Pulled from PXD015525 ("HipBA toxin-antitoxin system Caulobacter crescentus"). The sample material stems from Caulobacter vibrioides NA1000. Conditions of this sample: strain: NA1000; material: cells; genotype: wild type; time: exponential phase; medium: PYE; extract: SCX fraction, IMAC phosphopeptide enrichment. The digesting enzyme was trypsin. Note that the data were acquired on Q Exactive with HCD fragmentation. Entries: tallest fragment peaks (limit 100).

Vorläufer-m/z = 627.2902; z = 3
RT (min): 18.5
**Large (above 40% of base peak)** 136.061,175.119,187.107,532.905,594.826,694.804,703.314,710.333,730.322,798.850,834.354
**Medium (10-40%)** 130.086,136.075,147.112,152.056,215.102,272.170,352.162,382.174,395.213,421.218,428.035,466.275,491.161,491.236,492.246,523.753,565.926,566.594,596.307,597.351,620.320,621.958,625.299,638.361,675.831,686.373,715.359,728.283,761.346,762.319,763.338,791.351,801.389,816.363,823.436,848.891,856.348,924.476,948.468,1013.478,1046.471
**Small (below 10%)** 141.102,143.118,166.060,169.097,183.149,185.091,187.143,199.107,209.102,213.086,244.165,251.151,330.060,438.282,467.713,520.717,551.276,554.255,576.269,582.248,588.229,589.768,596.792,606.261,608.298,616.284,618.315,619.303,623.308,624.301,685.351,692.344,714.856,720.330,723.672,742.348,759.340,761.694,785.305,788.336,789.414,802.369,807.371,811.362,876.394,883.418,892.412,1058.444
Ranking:
- (+27.99)-GVVHAGREPDMPDNMAR | strong
Modified residues: formylation on the N-terminus
Elemental formula: C76H122N26O26S2
Error: +1.2 ppm
Cleavages seen: 9 of 16
Source protein: NADP-dependent malic enzyme (CCNA_02704, A0A0H3CCV7)
What each peak is:
175.119 → y1
491.236 → y4
606.261 → y5
703.314 → y6
352.162 → y6 2+
834.354 → y7
694.804 → y12 2+
730.322 → y13 2+
798.850 → y14 2+
532.905 → y14 3+
565.926 → y15 3+
185.091 → b2
421.218 → b4
523.753 → b10 2+